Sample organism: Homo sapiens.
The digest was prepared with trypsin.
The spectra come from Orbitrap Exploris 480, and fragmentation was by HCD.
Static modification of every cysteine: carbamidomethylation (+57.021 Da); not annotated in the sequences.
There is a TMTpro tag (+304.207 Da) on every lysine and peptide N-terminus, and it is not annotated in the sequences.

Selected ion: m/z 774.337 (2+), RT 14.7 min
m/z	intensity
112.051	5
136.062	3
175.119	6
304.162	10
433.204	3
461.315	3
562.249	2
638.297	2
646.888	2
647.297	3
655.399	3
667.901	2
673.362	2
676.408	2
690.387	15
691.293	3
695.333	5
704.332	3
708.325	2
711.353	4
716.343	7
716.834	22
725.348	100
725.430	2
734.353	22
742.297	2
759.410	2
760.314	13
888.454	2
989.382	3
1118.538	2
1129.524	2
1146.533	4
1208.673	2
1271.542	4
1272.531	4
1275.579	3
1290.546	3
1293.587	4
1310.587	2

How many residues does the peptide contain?
Length: 9 residues.

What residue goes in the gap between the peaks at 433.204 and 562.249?
A residue mass of 129.043, that of glutamate (E), matches the observed gap of 129.045.

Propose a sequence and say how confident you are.
RNDS(ph)EEEER [99%]

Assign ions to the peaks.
{"175.119": "y(1)", "304.162": "y(2)", "433.204": "y(3)", "461.315": "b(1)", "562.249": "y(4)", "638.297": "b(8)-H3PO4(2+)", "673.362": "b(3)-NH3", "690.387": "b(3)", "691.293": "y(5)", "725.348": "precursor-H3PO4(2+)", "759.410": "b(4)-H3PO4", "760.314": "y(6)-H3PO4", "888.454": "b(5)-H3PO4", "989.382": "y(8)-H3PO4", "1146.533": "b(7)-H3PO4", "1275.579": "b(8)-H3PO4"}

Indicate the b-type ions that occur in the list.
b1 and b3.

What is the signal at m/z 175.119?
m/z 175.119 is due to y(1), that is, the last residue (R), charge 1+.

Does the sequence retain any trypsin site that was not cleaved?
Uncut after R1; total 1.

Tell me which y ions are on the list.
y1, y2, y3, y4 and y5.